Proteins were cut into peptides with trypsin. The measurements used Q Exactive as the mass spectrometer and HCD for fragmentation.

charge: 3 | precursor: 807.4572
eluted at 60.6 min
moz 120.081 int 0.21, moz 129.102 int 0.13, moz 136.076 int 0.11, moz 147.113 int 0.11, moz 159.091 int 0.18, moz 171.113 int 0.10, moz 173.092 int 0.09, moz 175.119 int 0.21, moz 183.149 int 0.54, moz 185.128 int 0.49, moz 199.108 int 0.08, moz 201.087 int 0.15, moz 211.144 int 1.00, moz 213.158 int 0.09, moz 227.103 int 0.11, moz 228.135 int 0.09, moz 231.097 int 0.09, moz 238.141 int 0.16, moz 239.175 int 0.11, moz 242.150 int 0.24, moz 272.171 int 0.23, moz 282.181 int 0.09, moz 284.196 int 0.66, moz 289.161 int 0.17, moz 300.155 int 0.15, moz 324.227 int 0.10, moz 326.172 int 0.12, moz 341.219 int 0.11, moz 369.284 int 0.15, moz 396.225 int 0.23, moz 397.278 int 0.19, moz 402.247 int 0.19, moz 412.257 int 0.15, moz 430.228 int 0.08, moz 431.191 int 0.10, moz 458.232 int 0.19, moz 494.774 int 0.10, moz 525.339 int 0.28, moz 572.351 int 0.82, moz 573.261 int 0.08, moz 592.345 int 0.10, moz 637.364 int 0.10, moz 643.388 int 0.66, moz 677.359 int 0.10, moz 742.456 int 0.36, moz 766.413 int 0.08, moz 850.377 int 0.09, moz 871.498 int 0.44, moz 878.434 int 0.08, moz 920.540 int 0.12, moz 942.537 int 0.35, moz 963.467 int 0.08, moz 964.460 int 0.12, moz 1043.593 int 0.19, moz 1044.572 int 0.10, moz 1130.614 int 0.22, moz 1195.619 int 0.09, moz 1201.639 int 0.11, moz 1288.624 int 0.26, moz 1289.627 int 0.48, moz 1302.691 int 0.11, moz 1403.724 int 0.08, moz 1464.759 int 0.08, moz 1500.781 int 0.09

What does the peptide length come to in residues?
Number of residues: 24.

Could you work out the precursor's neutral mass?
Computed: 2419.350 Da. Method: (m/z − 1.00728) × 3.

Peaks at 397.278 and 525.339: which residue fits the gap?
Observed 128.061, residue mass 128.059, matched to glutamine (Q).

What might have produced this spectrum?
LAVIQPLANPTTASTAEVAGLLNR (confidence 99%)

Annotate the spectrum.
y1 +R 175.119; y2 +N 289.161; y3 +L 402.247; y5 +GL 572.351; y6 +A 643.388; y7 +V 742.456; y8 +E 871.498; y9 +A 942.537; y10 +T 1043.593; y11 +S 1130.614; y12 +A 1201.639; y13 +T 1302.691; y15 +PT 1500.781; b2 +LA 185.128; b3 +V 284.196; b4 +I 397.278; b5 +Q 525.339; a4 369.284; int AV 171.113; int TA 173.092; int PL-CO 183.149; int PT 199.108; int AE 201.087; int PL 211.144; int VI 213.158; int LN 228.135; int IQ 242.150; int PLA 282.181; int PTT 300.155; int VIQ 341.219; int PLAN 396.225; int AVIQ 412.257

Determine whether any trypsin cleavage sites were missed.
Zero.

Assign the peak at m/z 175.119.
What appears at m/z 175.119 is y1, namely the last residue (R), charge 1+.

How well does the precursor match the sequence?
Expected m/z 807.4551; deviation +2.6 ppm.

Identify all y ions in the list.
y1, y2, y3, y5, y6, y7, y8, y9, y10, y11, y12, y13 and y15.